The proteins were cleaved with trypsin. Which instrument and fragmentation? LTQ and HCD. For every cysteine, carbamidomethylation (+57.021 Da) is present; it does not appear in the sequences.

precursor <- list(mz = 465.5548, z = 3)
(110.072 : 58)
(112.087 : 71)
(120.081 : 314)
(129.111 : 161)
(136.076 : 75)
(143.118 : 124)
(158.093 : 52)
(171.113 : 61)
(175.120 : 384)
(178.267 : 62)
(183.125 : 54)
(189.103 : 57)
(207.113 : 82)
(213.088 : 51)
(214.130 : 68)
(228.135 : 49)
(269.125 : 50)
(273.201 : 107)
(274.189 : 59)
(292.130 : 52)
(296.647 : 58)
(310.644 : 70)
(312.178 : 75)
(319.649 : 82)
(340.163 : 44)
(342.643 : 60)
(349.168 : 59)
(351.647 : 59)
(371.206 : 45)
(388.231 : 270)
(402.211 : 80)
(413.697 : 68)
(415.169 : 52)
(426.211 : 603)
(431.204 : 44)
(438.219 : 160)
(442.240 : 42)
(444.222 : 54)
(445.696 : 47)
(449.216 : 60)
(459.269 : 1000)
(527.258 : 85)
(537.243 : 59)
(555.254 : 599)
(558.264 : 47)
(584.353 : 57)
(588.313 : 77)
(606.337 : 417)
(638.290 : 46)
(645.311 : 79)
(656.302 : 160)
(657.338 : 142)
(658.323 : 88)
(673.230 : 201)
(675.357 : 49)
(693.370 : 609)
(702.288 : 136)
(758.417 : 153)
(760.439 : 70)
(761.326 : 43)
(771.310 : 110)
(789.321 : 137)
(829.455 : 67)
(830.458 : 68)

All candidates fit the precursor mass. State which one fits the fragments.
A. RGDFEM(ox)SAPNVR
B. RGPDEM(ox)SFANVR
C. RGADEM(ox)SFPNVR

B, i.e. RGPDEM(ox)SFANVR.

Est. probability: 0.99
What each peak is: 112.087 (immonium R-NH3) | 120.081 (immonium F) | 158.093 (y1-NH3) | 175.120 (y1) | 213.088 (int(PD)) | 214.130 (b2) | 269.125 (b5-H2O++) | 274.189 (y2) | 342.643 (b6-H2O++) | 351.647 (b6++) | 371.206 (y3-NH3) | 388.231 (y3) | 426.211 (b4) | 442.240 (y4-NH3) | 444.222 (precursor-CH4SO+++) | 459.269 (y4) | 527.258 (a5) | 537.243 (b5-H2O) | 555.254 (b5) | 606.337 (y5) | 638.290 (b6-CH4SO) | 675.357 (y6-H2O) | 693.370 (y6) | 702.288 (b6) | 761.326 (a7) | 771.310 (b7-H2O) | 789.321 (b7)
Probably co-isolated: VAGLEGQVR/2 at m/z 464.76, with 171.113 (b2) | 228.135 (b3) | 588.313 (y5) | 758.417 (y7) | 829.455 (y8)